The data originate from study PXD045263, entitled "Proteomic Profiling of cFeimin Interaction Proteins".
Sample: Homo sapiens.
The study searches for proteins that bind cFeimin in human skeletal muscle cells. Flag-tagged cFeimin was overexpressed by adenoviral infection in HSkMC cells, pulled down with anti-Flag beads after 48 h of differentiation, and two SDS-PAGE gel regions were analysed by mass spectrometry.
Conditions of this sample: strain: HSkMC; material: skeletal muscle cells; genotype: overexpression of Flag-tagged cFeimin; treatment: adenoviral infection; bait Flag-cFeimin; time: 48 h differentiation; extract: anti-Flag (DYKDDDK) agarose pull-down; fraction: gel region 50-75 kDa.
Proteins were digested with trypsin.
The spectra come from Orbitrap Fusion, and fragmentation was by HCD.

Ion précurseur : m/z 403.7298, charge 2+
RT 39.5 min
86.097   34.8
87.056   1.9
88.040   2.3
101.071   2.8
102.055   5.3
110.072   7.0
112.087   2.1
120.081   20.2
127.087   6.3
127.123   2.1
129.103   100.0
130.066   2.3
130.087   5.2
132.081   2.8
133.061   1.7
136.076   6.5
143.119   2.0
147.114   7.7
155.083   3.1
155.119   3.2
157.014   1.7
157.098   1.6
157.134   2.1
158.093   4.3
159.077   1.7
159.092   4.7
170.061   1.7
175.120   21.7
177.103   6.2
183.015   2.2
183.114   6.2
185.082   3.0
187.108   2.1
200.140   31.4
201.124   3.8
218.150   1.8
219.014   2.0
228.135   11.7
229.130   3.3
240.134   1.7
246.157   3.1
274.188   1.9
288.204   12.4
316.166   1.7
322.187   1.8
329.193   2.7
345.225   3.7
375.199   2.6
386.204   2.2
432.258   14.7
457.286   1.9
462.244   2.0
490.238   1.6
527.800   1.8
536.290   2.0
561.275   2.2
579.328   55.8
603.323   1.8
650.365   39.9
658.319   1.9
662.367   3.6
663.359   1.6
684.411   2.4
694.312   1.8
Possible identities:
* QVFTVGR: 0.35
Peak identities:
a1: 101.07
imm. R-NH3: 112.09
imm. F: 120.08
y1-NH3: 158.09
y1: 175.12
a2: 200.14
b2: 228.14
y4: 432.26
y5: 579.33